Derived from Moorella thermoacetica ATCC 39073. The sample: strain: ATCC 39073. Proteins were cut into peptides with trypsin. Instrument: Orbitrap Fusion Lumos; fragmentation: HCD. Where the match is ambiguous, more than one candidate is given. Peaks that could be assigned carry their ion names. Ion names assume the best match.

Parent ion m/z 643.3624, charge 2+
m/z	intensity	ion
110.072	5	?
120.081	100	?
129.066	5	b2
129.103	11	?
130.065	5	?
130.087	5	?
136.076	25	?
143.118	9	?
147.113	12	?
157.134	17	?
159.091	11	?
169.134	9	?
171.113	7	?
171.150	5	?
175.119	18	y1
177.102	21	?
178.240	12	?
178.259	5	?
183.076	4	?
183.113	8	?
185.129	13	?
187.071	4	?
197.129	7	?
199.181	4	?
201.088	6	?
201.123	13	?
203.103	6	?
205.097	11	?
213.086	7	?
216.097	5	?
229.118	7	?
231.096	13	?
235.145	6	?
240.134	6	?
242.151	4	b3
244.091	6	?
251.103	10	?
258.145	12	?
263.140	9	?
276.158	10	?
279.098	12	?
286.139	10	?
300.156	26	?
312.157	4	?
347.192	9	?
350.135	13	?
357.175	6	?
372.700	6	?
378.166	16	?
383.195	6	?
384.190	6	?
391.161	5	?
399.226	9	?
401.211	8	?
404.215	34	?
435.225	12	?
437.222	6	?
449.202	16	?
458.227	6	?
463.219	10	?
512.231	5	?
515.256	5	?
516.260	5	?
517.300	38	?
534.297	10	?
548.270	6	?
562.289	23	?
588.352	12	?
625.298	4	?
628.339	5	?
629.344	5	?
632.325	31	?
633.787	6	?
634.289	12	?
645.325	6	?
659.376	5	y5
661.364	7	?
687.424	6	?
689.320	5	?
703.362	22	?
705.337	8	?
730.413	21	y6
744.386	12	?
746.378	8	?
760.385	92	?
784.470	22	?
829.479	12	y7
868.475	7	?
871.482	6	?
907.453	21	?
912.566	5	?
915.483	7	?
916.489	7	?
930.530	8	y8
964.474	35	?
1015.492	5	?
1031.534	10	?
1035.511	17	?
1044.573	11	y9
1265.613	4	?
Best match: AGINTVAELLQ(deam)R
Probability correct: 0.85
Molecular formula: C55H96N16O19 | Calculated monoisotopic mass: 1284.7038 Da | Intensity explained: 7% | Bond coverage: 7 of 11 | Observed mass: 1284.710 Da